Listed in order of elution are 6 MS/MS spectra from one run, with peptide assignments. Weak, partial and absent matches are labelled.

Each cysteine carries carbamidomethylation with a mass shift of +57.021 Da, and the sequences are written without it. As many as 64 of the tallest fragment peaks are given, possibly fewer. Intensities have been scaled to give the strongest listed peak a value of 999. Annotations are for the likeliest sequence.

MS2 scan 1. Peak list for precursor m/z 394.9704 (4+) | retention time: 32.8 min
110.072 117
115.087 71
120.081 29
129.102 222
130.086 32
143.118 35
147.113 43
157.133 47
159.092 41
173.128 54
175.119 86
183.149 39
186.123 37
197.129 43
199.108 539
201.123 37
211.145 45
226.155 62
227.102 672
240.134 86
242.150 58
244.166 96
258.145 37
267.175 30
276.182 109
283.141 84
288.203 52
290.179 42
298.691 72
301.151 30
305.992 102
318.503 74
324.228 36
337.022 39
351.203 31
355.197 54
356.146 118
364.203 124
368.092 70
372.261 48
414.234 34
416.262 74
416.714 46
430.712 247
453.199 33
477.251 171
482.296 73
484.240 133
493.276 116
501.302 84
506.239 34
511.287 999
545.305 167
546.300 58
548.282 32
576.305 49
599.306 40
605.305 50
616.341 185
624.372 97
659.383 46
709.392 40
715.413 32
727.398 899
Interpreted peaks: 147.113 = y1, 244.166 = y2, 372.261 = y3, 501.302 = y4, 727.398 = y6, 364.203 = y6^2+, 477.251 = y8^2+, 318.503 = y8^3+, 301.151 = b3, 511.287 = b5, 624.372 = b6, 129.102 = y1-H2O, 130.086 = y1-NH3, 226.155 = y2-H2O, 242.150 = y4-H2O^2+, 709.392 = y6-H2O, 355.197 = y6-H2O^2+, 283.141 = b3-H2O, 493.276 = b5-H2O, 183.149 = internal PL-CO, 186.123 = internal GK, 199.108 = internal PE-CO, 211.145 = internal PL, 227.102 = internal PE, 240.134 = internal EK-H2O, 258.145 = internal EK, 324.228 = internal PLL, 356.146 = internal EPE, 453.199 = internal PEPE, 484.240 = internal PEEK
Rank 1: DGKPLLPEPEEKPK, 99%
Mass error: +1.1 ppm
Cleavages seen: 8 of 13

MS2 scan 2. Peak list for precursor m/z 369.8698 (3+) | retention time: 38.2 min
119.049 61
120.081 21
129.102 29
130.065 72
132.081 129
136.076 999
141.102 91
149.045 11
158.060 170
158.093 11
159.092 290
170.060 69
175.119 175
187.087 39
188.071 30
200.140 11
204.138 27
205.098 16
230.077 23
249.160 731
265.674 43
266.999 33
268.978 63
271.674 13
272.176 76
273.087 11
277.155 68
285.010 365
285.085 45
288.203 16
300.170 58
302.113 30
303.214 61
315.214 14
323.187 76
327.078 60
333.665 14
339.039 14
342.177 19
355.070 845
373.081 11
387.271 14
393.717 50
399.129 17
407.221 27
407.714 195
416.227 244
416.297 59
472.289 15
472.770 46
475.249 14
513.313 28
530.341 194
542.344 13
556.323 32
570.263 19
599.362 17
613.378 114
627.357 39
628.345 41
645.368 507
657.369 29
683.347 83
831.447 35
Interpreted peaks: 175.119 = y1, 303.214 = y2, 416.297 = y3, 530.341 = y4, 265.674 = y4^2+, 645.368 = y5, 323.187 = y5^2+, 831.447 = y6, 416.227 = y6^2+, 472.770 = y7^2+, 277.155 = b2, 158.093 = y1-NH3, 200.140 = y3-NH3^2+, 513.313 = y4-NH3, 628.345 = y5-NH3, 407.714 = y6-NH3^2+, 249.160 = a2, 230.077 = internal N[Deamidated]N, 272.176 = internal LW-CO, 300.170 = internal LW, 302.113 = internal WN[Deamidated], 136.076 = immonium Y, 159.092 = immonium W
Rank 1: YLWN[Deamidated]NIKR, 99%
Mass error: +0.3 ppm
Cleavages seen: 7 of 7

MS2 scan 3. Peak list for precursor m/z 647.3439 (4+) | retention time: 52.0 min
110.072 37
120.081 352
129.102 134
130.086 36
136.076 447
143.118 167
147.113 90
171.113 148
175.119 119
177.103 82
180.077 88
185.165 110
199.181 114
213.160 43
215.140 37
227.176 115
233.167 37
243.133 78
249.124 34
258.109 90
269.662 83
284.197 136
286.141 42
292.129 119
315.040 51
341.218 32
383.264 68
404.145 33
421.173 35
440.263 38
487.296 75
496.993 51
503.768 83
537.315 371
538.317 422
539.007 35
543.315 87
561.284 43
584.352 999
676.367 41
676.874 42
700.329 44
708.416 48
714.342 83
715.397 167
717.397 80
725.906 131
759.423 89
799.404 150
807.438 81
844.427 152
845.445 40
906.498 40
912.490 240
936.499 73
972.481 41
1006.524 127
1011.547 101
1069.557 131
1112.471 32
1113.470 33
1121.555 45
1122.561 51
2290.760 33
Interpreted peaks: 175.119 = y1, 487.296 = y4, 584.352 = y5, 715.397 = y6, 844.427 = y7, 972.481 = y8, 676.367 = b12^2+, 725.906 = b13^2+, 807.438 = b14^2+, 759.423 = b7-NH3, 717.397 = b13-NH3^2+, 341.218 = internal NLL, 421.173 = internal YQE, 120.081 = immonium F, 136.076 = immonium Y, 676.874 = b12^2+ isotope
Rank 1: KPKPNPNLLFSDVYQEMPAQLR at M+1, 90%
Cleavages seen: 8 of 21

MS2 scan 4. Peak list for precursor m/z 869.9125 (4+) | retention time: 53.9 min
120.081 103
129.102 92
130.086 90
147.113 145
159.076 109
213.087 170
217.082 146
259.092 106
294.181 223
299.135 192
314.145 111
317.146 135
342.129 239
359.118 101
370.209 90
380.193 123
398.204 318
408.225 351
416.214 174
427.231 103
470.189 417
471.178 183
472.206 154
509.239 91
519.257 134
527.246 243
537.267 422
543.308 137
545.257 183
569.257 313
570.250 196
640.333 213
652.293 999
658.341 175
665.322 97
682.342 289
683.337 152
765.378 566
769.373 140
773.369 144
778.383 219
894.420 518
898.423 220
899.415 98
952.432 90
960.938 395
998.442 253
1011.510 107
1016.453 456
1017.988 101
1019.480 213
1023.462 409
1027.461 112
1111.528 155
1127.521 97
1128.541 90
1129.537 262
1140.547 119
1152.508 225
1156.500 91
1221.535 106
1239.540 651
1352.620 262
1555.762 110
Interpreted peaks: 147.113 = y1, 294.181 = y2, 408.225 = y3, 537.267 = y4, 652.293 = y5, 765.378 = y6, 894.420 = y7, 1023.462 = y8, 1152.508 = y9, 1239.540 = y10, 1352.620 = y11, 960.938 = y16^2+, 159.076 = b2, 317.146 = b4, 416.214 = b5, 545.257 = b6, 658.341 = b7, 773.369 = b8, 1016.453 = b10, 1129.537 = b11, 1555.762 = b15, 129.102 = y1-H2O, 130.086 = y1-NH3, 519.257 = y4-H2O, 1221.535 = y10-H2O, 952.432 = y16-NH3^2+, 299.135 = b4-H2O, 398.204 = b5-H2O, 527.246 = b6-H2O, 640.333 = b7-H2O, 998.442 = b10-H2O, 1111.528 = b11-H2O, 213.087 = internal PD, 217.082 = internal SE, 259.092 = internal EE, 314.145 = internal QAN, 342.129 = internal PDE, 359.118 = internal DDQ, 370.209 = internal QIQ, 427.231 = internal IQAN, 470.189 = internal PDEQ, 472.206 = internal LDDQ, 569.257 = internal PDEQV, 682.342 = internal PDEQVL, 120.081 = immonium F
Rank 1: SAGTVELDDQIQANLPDEQVLSEEEIDENFK at M+1, 90%
Cleavages seen: 20 of 30

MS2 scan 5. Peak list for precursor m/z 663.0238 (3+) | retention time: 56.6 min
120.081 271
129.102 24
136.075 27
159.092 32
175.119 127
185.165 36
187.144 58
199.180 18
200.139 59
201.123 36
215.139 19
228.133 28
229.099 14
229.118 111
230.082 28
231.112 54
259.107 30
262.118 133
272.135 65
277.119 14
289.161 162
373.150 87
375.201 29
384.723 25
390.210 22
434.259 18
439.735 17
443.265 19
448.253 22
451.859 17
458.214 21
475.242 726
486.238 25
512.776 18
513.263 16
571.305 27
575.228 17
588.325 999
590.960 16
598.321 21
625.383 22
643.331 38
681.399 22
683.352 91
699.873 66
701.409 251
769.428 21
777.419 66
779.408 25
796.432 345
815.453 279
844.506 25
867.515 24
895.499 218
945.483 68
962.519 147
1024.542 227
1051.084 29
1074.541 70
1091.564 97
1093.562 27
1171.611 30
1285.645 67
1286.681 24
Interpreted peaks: 175.119 = y1, 289.161 = y2, 475.242 = y3, 588.325 = y4, 701.409 = y5, 815.453 = y6, 962.519 = y7, 1091.564 = y8, 513.263 = b10^2+, 272.135 = y2-NH3, 458.214 = y3-NH3, 1074.541 = y8-NH3, 1286.681 = y10-NH3, 779.408 = b8-H2O, 390.210 = b8-H2O^2+, 200.139 = internal NI-CO, 201.123 = internal VE-CO, 228.133 = internal NI, 229.118 = internal VE, 259.107 = internal EF-H2O, 262.118 = internal FN, 277.119 = internal EF, 375.201 = internal FNI, 120.081 = immonium F, 159.092 = immonium W
Rank 1: [Acetyl]-DGNGKLGLVEFNILWNR, 90%
Mass error: +8.7 ppm
Cleavages seen: 8 of 16

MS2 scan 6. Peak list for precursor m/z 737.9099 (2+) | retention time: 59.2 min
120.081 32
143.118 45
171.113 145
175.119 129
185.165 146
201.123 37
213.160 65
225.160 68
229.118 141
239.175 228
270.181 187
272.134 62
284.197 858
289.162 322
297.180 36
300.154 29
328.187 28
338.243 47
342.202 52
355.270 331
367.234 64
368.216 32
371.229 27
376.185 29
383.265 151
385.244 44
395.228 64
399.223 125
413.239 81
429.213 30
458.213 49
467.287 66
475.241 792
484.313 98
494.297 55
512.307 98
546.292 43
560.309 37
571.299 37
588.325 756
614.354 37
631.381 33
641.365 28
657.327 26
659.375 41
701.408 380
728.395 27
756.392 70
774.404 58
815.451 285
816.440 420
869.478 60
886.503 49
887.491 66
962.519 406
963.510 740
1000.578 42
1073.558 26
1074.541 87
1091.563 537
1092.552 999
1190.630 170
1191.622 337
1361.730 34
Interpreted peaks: 175.119 = y1, 289.162 = y2, 475.241 = y3, 588.325 = y4, 701.408 = y5, 816.440 = y6, 963.510 = y7, 1092.552 = y8, 1191.622 = y9, 1361.730 = y11, 171.113 = b2, 284.197 = b3, 383.265 = b4, 512.307 = b5, 659.375 = b6, 774.404 = b7, 887.491 = b8, 1000.578 = b9, 272.134 = y2-NH3, 458.213 = y3-NH3, 571.299 = y4-NH3, 1074.541 = y8-H2O, 494.297 = b5-H2O, 641.365 = b6-H2O, 756.392 = b7-H2O, 869.478 = b8-H2O, 143.118 = a2, 355.270 = a4, 484.313 = a5, 631.381 = a6, 185.165 = internal LV-CO, 201.123 = internal VE-CO, 213.160 = internal LV, 229.118 = internal VE, 270.181 = internal GLV, 342.202 = internal LVE, 376.185 = internal VEF, 399.223 = internal GLVE, 120.081 = immonium F
Rank 1: LGLVEFN[Deamidated]ILWNR, 60% or LGLVEFNILWNR at M+1, 35%

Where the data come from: Sample organism: Homo sapiens. Digestion protease: trypsin. Tandem mass spectra were obtained by HCD.